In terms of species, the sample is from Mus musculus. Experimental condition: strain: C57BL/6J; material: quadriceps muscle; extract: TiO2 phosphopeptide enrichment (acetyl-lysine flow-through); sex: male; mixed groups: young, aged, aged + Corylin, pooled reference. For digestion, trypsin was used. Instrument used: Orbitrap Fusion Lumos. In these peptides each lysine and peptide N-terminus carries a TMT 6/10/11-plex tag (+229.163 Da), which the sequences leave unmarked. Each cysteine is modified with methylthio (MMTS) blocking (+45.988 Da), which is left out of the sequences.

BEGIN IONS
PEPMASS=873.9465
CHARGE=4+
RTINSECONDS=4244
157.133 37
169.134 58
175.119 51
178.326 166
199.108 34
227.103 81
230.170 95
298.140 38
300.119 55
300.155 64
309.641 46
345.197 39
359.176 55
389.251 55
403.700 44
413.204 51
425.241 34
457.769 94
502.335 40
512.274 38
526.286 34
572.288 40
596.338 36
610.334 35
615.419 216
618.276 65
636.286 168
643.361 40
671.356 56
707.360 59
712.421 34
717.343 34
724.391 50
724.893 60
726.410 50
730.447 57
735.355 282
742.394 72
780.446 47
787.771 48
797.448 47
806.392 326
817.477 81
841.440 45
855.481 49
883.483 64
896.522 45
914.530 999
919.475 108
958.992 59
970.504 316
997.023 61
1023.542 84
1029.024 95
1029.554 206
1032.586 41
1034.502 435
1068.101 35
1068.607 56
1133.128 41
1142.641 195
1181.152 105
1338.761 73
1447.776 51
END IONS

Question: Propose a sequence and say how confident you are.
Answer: DM[+15.9949]GSVALDPEAGKGNAS[+79.9663]PVLDPSDLILTR
Posterior probability: 0.99

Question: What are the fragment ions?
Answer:
175.119	y1
389.251	y3
502.335	y4
615.419	y5
730.447	y6
817.477	y7
914.530	y8
457.769	y8++
1029.554	y9
1142.641	y10
1338.761	y12
345.197	b1
636.286	b4
735.355	b5
806.392	b6
919.475	b7
1034.502	b8
958.992	b15++
896.522	y8-H2O
1032.586	y18-H3PO4++
1068.101	y19-H3PO4++
1181.152	y21-H3PO4++
572.288	b4-CH4SO
618.276	b4-H2O
671.356	b5-CH4SO
717.343	b5-H2O
742.394	b6-CH4SO
855.481	b7-CH4SO
970.504	b8-CH4SO
1029.024	b17-H3PO4++
707.360	a5
199.108	internal-PE-CO
227.103	internal-PE
298.140	internal-PEA
300.119	internal-DPS
300.155	internal-ALD
413.204	internal-LDPS
425.241	internal-PVLD
526.286	internal-PSDLI
712.421	internal-PEAGK
230.170	cleaved tag
1068.607	y19-H3PO4++ isotope